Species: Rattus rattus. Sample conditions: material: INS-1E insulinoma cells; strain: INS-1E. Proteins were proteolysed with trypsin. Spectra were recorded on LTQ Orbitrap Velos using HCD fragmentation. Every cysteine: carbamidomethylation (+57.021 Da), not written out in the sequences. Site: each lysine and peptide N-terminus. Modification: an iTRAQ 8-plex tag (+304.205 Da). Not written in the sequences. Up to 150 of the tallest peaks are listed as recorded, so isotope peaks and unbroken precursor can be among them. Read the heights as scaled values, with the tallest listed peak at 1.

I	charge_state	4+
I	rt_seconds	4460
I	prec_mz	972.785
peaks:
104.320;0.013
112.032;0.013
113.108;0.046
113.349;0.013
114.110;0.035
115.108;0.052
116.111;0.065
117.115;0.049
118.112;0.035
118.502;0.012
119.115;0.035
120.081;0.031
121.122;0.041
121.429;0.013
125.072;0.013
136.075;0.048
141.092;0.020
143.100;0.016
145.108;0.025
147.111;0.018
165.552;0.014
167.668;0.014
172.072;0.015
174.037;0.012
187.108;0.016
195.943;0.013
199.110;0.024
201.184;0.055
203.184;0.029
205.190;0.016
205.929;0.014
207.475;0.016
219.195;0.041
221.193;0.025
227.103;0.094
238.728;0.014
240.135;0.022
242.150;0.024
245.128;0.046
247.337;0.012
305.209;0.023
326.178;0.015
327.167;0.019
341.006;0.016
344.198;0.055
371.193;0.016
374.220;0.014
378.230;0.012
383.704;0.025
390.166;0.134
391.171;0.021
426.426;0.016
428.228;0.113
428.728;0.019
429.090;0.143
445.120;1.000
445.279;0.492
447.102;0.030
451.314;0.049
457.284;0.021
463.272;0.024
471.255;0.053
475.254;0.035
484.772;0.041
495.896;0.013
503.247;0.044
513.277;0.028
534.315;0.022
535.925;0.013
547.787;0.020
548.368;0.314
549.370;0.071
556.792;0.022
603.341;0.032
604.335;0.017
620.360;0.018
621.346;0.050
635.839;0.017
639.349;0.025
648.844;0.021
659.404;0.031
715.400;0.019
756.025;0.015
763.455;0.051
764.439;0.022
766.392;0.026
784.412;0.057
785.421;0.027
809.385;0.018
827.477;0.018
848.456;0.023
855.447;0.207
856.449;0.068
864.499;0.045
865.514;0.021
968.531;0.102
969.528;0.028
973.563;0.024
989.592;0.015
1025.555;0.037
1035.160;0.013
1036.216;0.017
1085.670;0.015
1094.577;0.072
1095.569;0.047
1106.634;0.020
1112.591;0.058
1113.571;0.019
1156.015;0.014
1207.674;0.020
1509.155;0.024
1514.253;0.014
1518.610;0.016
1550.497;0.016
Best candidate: SAASYALGSISVGNLPEYLPFVLQEITSQPK
Confidence: 90%
Other contenders: none
Mods: only the fixed ones | Calculated monoisotopic mass: 3887.1182 Da | Backbone bonds with an ion: 13 of 30 | From protein: Cullin-associated NEDD8-dissociated protein 1 (Cand1, P97536) | Location: 874-904 | Residues whose order the peaks leave open: S1-A2, I10-Q24, E25-I26, S28-Q29
Peak identities: 548.368 (y2); 855.447 (b6); 390.166 (PEY internal); 968.531 (b7); 1094.577 (b9-H2O); 549.370 (y2 isotope); 856.449 (b6 isotope); 116.111 (tag reporter); 1112.591 (b9); 784.412 (b5); 344.198 (PFV internal); 115.108 (tag reporter); 763.455 (y4); 621.346 (b4); 451.314 (y1); 117.115 (tag reporter); 136.075 (imm. Y); 1095.569 (b9-H2O isotope); 113.108 (tag reporter); 864.499 (y5); 503.247 (LPEY internal); 121.122 (tag reporter); 1025.555 (b8); 119.115 (tag reporter); 114.110 (tag reporter); 118.112 (tag reporter); 603.341 (b4-H2O); 659.404 (y3-NH3); 969.528 (b7 isotope); 785.421 (b5 isotope); 766.392 (b5-H2O); 463.272 (b2); 242.150 (ALG internal); 305.209 (intact tag); 534.315 (b3); 865.514 (y5 isotope); 457.284 (LPFV internal); 391.171 (PEY internal isotope); 1106.634 (y7); 1207.674 (b10-H2O); 715.400 (y10-NH3²⁺); 604.335 (b4-H2O isotope); 371.193 (LQE internal)